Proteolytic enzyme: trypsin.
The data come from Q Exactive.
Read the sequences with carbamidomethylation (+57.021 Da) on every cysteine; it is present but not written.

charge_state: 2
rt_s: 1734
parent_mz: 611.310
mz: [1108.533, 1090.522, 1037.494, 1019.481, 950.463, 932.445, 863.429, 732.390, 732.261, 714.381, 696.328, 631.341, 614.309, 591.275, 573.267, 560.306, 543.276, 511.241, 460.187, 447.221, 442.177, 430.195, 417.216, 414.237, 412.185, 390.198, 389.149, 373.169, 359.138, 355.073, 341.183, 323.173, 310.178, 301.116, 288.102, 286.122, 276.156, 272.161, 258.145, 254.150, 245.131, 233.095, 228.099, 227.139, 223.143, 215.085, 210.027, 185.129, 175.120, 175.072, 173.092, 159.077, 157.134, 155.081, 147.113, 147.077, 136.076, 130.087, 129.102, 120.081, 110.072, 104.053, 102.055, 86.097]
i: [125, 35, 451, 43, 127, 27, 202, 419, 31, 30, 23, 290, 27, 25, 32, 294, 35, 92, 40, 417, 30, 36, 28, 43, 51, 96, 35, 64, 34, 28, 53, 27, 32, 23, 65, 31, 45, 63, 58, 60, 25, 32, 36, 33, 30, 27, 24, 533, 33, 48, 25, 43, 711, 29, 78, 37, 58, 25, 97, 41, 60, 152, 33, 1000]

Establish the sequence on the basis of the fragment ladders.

The uncharged mass of the precursor at m/z 611.310 (2+) is 1220.605 Da.

In the y series, reading runs from the C-terminus and begins at water plus a proton (19.018):
y1 147.113: +128.095 = K
y2 276.156: +129.043 = E
y3 390.198: +114.042 = N
y4 447.221: +57.023 = G
y5 560.306: +113.085 = L/I
y6 631.341: +71.035 = A
y7 732.390: +101.049 = T
y8 863.429: +131.039 = M
y9 950.463: +87.034 = S
y10 1037.494: +87.031 = S
y11 1108.533: +71.039 = A
From the last y ion to the whole peptide (MH+): 113.08 = L/I

b series, read from the N-terminus, beginning at a proton (1.007):
b2 185.129: +184.122 = a mass that would fit A + L/I
b3 272.161: +87.032 = S

The sequence assigned to this spectrum is LASSMTALGNEK, and its computed mass is 1220.607 Da. The steps do not tell L from I, so the letters chosen there are not shown by the ladders.

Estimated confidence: very strong, 99%
Ions assigned: immonium L/I 86.097, immonium E 102.055, immonium M 104.053, y1-H2O 129.102, y1-NH3 130.087, int(SS-CO) 147.077, y1 147.113, int(TA-H2O) 155.081, a2 157.134, int(AS) 159.077, int(TA) 173.092, int(SS) 175.072, b2 185.129, int(MT-H2O) 215.085, int(MT) 233.095, b3-H2O 254.150, y2-H2O 258.145, b3 272.161, y2 276.156, int(GNE) 301.116, b4-H2O 341.183, y3-NH3 373.169, y3 390.198, int(MTAL) 417.216, y4-NH3 430.195, y4 447.221, y5-NH3 543.276, y5 560.306, b6-H2O 573.267, y6 631.341, y7-H2O 714.381, y7 732.390, y8 863.429, y9-H2O 932.445, y9 950.463, y10-H2O 1019.481, y10 1037.494, y11-H2O 1090.522, y11 1108.533